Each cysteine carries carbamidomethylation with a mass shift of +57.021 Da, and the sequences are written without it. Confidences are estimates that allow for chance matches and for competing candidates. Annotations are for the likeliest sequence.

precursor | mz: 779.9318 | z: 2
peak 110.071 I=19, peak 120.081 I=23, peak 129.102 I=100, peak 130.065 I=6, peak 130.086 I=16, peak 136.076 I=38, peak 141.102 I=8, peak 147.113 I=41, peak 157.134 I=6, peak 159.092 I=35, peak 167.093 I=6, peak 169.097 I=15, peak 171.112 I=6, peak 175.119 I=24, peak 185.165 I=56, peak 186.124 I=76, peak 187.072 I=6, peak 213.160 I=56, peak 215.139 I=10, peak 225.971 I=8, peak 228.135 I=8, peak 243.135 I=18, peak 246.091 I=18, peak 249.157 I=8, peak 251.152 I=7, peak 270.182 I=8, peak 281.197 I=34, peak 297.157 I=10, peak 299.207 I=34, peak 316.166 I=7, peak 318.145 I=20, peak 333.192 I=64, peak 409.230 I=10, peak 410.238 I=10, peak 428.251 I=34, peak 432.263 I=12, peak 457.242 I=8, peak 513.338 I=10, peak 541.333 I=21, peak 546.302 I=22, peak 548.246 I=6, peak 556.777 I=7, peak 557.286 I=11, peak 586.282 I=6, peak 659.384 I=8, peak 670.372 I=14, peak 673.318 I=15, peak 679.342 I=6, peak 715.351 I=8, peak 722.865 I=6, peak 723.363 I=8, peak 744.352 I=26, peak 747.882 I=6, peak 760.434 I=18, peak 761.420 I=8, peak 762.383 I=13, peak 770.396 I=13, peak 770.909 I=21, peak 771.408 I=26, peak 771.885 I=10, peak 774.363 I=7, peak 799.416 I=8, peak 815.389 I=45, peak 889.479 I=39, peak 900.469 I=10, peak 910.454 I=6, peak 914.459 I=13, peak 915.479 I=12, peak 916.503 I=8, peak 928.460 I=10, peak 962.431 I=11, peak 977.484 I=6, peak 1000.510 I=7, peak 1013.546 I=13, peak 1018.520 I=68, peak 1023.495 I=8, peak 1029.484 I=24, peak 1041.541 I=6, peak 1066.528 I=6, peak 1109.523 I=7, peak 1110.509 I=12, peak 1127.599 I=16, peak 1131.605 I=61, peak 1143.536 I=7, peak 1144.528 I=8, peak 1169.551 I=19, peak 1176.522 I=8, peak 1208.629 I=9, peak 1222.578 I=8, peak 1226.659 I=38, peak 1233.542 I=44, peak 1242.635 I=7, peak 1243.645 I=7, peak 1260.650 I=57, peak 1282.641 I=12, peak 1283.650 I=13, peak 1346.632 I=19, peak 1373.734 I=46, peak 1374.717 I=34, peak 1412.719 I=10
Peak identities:
| m/z | ion |
|---|---|
| 129.102 | y1-H2O |
| 130.086 | y1-NH3 |
| 147.113 | y1 |
| 159.092 | immonium W |
| 169.097 | b2-NH3 |
| 186.124 | b2 |
| 215.139 | int(TI) |
| 228.135 | int(IN) |
| 243.135 | int(LE) |
| 281.197 | b3-H2O |
| 299.207 | b3 |
| 316.166 | y2-NH3 |
| 333.192 | y2 |
| 410.238 | b4-H2O |
| 428.251 | b4 |
| 432.263 | y3 |
| 513.338 | a5 |
| 541.333 | b5 |
| 546.302 | y4 |
| 659.384 | y5 |
| 670.372 | b6 |
| 760.434 | y6 |
| 770.909 | precursor-H2O²⁺ |
| 771.408 | precursor-NH3²⁺ |
| 799.416 | b7 |
| 889.479 | y7 |
| 900.469 | b8 |
| 1000.510 | y8-H2O |
| 1013.546 | b9 |
| 1018.520 | y8 |
| 1127.599 | b10 |
| 1131.605 | y9 |
| 1226.659 | b11 |
| 1242.635 | y10-H2O |
| 1243.645 | y10-H2O iso1 |
| 1260.650 | y10 |
| 1373.734 | y11 |
Call: GKLELEETINVWK
Estimated probability: 0.99
Alternatives: none in contention
PTMs: none | Molecular formula: C71H115N17O22 | Error: +5.6 ppm | Matched intensity: 54% | Backbone bonds with an ion: 11 of 12 | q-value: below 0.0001 | Measured neutral mass: 1557.849 Da | Residues the ladder does not order: G1-K2
Probably mixed in: IVIGM[+15.9949]DVAASEFYK, 2+, precursor 779.89. Ions: b2 213.160, y3 457.242, y5 673.318, y6 744.352, y7 815.389, y8 914.459, y9 1029.484, y10 1176.522, y11 1233.542, y12 1346.632

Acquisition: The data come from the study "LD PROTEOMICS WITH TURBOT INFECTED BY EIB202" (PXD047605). Taxonomy: Scophthalmus maximus. Sample details: material: liver lipid droplets; time: 48 hours post-injection; treatment: PBS injection (control). Digestion protease: trypsin. The instrument in this experiment was Q Exactive HF; ions were fragmented by HCD.